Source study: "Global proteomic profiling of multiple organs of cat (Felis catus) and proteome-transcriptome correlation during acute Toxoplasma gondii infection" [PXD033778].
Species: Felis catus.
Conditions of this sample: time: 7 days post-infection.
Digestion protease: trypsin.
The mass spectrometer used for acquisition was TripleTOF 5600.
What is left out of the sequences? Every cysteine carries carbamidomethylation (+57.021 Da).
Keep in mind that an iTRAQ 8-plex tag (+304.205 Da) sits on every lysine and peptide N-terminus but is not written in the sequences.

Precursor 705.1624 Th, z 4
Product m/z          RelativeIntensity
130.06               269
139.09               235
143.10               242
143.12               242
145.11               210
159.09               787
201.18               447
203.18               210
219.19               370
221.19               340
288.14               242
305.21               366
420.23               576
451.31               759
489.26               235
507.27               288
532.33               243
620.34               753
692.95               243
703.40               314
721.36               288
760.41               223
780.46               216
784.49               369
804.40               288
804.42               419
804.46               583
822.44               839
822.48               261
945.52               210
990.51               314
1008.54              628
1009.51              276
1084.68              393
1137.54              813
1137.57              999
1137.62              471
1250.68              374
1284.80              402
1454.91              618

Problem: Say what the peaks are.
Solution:
b7	1137.57
b5	822.44
imm(W)	159.09
y1	451.31
b3	620.34
b6	1008.54
y8	1454.91
b1	420.23
b5-18	804.42
y6	1284.80
y4	1084.68
b8	1250.68
y9(2+)	784.49
intact tag	305.21
b6-18	990.51
b4-18	703.40
b2	507.27
b2-18	489.26

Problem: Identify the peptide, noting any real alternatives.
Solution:
  DSITTWEILAVSLSNKK: almost certain

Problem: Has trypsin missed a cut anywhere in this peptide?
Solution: Total missed: 1 (after K16).

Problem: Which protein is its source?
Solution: Complement C3 (C3, A0ABI8ASK7), residues 798 to 814.

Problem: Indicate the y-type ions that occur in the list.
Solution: y1, y4, y6, y8 and y9.

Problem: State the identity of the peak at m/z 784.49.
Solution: m/z 784.49 is assigned as y9(2+), that is, the last 9 residues (LAVSLSNKK), charge 2+.